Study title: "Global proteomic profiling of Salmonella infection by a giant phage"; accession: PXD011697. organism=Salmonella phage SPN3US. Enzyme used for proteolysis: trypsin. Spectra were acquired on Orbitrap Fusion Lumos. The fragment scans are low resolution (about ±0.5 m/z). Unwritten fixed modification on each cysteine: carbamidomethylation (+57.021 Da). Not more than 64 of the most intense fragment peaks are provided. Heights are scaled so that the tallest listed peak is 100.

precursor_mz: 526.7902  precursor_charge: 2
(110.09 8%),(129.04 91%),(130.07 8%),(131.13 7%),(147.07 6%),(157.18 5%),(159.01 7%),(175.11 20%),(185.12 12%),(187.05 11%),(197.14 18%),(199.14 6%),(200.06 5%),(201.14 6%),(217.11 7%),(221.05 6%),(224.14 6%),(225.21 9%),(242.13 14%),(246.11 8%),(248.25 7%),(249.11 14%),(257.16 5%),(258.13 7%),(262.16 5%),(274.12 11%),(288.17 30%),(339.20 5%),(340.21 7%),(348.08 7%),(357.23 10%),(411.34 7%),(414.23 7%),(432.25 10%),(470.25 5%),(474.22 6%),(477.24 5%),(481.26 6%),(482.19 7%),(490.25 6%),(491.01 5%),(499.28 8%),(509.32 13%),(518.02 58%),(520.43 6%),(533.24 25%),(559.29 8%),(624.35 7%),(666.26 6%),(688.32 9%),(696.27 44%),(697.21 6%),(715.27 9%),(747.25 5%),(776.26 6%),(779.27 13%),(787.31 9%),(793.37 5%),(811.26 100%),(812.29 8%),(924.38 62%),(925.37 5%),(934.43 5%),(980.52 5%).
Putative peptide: KLDYTAVSR (firm)
PTMs: none
Elemental formula: C46H77N13O15
Error: -0.3 ppm
Matched intensity: 48%
Backbone bonds with an ion: 7 of 8
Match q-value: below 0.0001
Peaks accounted for:
(110.09 8%) = n/a,(129.04 91%) = n/a,(130.07 8%) = n/a,(131.13 7%) = n/a,(147.07 6%) = n/a,(157.18 5%) = n/a,(159.01 7%) = n/a,(175.11 20%) = y_1,(185.12 12%) = n/a,(187.05 11%) = n/a,(197.14 18%) = n/a,(199.14 6%) = n/a,(200.06 5%) = n/a,(201.14 6%) = n/a,(217.11 7%) = n/a,(221.05 6%) = n/a,(224.14 6%) = b_2-H2O,(225.21 9%) = b_2-NH3,(242.13 14%) = b_2,(246.11 8%) = n/a,(248.25 7%) = n/a,(249.11 14%) = n/a,(257.16 5%) = n/a,(258.13 7%) = n/a,(262.16 5%) = y_2,(274.12 11%) = n/a,(288.17 30%) = n/a,(339.20 5%) = b_3-H2O,(340.21 7%) = b_3-NH3,(348.08 7%) = n/a,(357.23 10%) = b_3,(411.34 7%) = n/a,(414.23 7%) = y_4-H2O,(432.25 10%) = y_4,(470.25 5%) = n/a,(474.22 6%) = n/a,(477.24 5%) = n/a,(481.26 6%) = n/a,(482.19 7%) = n/a,(490.25 6%) = n/a,(491.01 5%) = n/a,(499.28 8%) = n/a,(509.32 13%) = n/a,(518.02 58%) = precursor-H2O^2,(520.43 6%) = n/a,(533.24 25%) = y_5,(559.29 8%) = n/a,(624.35 7%) = n/a,(666.26 6%) = n/a,(688.32 9%) = n/a,(696.27 44%) = y_6,(697.21 6%) = y_6 13C,(715.27 9%) = n/a,(747.25 5%) = n/a,(776.26 6%) = n/a,(779.27 13%) = n/a,(787.31 9%) = n/a,(793.37 5%) = y_7-H2O,(811.26 100%) = y_7,(812.29 8%) = y_7 13C,(924.38 62%) = y_8,(925.37 5%) = y_8 13C,(934.43 5%) = n/a,(980.52 5%) = n/a.